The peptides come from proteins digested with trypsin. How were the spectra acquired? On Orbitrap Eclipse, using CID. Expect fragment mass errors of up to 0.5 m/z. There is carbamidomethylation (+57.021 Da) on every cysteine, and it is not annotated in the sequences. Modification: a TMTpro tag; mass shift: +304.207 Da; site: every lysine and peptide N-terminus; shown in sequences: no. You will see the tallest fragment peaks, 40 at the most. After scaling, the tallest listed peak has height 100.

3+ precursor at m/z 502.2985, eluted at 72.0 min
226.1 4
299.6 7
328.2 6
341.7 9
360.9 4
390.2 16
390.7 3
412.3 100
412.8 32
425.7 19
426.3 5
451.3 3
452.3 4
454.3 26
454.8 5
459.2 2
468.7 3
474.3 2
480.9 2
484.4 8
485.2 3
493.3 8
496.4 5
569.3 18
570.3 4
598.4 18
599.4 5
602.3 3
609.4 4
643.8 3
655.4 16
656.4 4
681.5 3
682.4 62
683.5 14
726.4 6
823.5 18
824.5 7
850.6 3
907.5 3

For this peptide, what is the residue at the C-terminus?
R, arginine.

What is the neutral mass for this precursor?
By the relation M = (m/z − 1.00728) × 3, M is 1503.874 Da.

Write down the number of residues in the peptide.
Number of residues: 11.

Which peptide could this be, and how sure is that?
* TYLPAGPNVLR, 0.99

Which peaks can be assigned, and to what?
y(5)^2 299.6, y(6)^2 328.2, b(3)^2 341.7, b(4)^2 390.2, y(8)^2 412.3, b(5)^2 425.7, b(6)^2 454.3, y(9)^2 468.7, y(4)-17 484.4, b(2) 569.3, b(2) isotope 570.3, y(5) 598.4, y(5) isotope 599.4, b(9)^2 609.4, y(6) 655.4, y(6) isotope 656.4, b(3) 682.4, b(3) isotope 683.5, y(7) 726.4, y(8) 823.5, y(8) isotope 824.5, b(5) 850.6, b(6) 907.5

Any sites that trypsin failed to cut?
There are none.